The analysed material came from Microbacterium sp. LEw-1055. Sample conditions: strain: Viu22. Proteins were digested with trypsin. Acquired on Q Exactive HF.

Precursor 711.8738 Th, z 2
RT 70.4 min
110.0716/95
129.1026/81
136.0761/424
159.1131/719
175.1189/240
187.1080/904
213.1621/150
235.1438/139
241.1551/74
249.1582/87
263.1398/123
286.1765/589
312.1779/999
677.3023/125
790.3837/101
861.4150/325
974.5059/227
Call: SVVYLALSYDHR (prob. 99%)
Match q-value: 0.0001
Precursor neutral mass: 1421.733 Da
Residues whose order the peaks leave open: S1-V2, S8-D10
Identified fragments:
110.0716: imm(H)
136.0761: imm(Y)
159.1131: a_2+
175.1189: y_1+
187.1080: b_2+
235.1438: int VY-CO
263.1398: int VY
286.1765: b_3+
312.1779: y_2+
677.3023: y_5+
790.3837: y_6+
861.4150: y_7+
974.5059: y_8+